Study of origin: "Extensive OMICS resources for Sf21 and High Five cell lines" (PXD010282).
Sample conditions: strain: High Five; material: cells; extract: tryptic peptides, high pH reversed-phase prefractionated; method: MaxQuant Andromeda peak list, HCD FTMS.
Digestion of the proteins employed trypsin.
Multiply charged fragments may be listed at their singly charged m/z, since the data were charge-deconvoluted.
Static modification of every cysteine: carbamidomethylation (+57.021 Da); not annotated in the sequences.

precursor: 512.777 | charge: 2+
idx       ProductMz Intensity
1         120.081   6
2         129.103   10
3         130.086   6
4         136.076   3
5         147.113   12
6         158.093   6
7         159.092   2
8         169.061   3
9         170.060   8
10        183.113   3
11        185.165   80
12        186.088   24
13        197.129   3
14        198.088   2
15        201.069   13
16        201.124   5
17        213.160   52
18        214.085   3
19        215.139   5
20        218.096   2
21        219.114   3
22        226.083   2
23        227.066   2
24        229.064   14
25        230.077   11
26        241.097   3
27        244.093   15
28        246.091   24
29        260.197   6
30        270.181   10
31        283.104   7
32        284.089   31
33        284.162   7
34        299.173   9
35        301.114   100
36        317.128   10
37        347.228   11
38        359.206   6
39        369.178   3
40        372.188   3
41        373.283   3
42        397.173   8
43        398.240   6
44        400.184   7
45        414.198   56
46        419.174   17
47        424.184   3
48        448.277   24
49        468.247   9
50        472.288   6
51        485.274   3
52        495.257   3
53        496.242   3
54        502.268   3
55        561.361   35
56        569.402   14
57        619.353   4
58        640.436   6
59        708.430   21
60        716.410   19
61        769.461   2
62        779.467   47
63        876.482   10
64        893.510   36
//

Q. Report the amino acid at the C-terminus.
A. Lysine, i.e. K.

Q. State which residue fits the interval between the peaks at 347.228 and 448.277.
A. The gap is 101.049, which matches threonine (T), residue mass 101.048.

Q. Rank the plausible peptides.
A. MNAFITSIK (confidence 0.99)

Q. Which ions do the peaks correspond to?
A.
ion	m/z
y1	147.113
y2	260.197
y3	347.228
y4	448.277
y5	561.361
y6	708.430
y7	779.467
y8	893.510
b2	246.091
b3	317.128
y1-H2O	129.103
y1-NH3	130.086
y8-NH3	876.482
b2-NH3	229.064
a2	218.096
immonium F	120.081